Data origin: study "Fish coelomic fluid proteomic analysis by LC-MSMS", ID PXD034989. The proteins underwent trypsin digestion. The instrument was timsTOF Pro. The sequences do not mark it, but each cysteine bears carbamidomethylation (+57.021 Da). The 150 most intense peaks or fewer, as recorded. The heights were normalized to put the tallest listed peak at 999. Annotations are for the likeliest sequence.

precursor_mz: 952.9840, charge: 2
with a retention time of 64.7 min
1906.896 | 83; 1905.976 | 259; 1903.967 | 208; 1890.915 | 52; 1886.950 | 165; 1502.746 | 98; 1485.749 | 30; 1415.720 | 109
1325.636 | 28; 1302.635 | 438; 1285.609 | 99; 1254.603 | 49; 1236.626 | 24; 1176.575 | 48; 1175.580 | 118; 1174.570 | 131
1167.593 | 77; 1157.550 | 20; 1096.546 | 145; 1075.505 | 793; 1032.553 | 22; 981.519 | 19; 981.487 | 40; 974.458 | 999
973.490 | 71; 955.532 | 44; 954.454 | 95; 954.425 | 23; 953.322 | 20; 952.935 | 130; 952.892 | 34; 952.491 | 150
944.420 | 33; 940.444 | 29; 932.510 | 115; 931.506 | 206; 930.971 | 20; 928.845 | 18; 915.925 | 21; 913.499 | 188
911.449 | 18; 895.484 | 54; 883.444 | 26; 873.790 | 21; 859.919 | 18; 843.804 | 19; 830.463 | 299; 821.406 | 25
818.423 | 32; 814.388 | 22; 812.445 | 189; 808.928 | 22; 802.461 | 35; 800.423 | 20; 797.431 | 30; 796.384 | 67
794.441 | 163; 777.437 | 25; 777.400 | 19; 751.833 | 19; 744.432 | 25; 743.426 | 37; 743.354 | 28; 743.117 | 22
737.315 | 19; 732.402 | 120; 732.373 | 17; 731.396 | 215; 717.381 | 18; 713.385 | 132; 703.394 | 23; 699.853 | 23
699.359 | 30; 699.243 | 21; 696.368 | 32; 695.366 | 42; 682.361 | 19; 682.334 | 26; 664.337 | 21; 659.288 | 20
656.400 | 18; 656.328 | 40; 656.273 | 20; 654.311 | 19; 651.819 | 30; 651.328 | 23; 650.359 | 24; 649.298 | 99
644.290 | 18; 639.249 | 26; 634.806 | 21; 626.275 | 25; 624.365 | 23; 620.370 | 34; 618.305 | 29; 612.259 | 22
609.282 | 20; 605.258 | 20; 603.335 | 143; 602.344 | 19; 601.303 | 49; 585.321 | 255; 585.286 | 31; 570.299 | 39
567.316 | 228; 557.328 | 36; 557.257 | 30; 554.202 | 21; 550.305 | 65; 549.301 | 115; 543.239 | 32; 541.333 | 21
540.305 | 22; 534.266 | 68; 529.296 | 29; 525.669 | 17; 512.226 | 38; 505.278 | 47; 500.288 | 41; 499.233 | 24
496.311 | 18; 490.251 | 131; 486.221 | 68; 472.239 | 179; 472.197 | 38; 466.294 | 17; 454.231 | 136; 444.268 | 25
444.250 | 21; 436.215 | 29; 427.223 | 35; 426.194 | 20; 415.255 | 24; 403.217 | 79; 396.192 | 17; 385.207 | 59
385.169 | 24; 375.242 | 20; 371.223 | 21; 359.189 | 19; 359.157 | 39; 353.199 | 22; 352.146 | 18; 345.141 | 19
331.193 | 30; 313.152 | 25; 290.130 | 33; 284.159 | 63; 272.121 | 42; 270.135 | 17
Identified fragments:
534.266,y4
649.298,y5 +D
974.458,y8 +PEV
1075.505,y9 +T
1174.570,y10 +V
1302.635,y11 +Q
651.819,y11²⁺
1415.720,y12 +I
1502.746,y13 +S
290.130,b3 +STT
403.217,b4 +L
490.251,b5 +S
603.335,b6 +I
731.396,b7 +Q
830.463,b8 +V
931.506,b9 +T
1157.550,y10-NH3
1285.609,y11-NH3
699.359,y12-H2O²⁺
699.853,y12-NH3²⁺
743.354,y13-NH3²⁺
272.121,b3-H2O
385.207,b4-H2O
472.239,b5-H2O
585.321,b6-H2O
713.385,b7-H2O
812.445,b8-H2O
913.499,b9-H2O
703.394,a7
802.461,a8
415.255,internal-TLSI
732.402,b7 13C
932.510,b9 13C
1175.580,y10 13C
1176.575,y10 13C2
Peptide: STTLSIQVTPEVDCNIK
Estimated confidence: 99%
Mods: only the fixed ones
Chemical formula: C80H137N21O30S
Calculated monoisotopic mass: 1903.9561 Da
Precursor error: -1.4 ppm
Bonds covered: 9 of 16
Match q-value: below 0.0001
Residues whose order the peaks leave open: S1-T3, P10-V12, C14-K17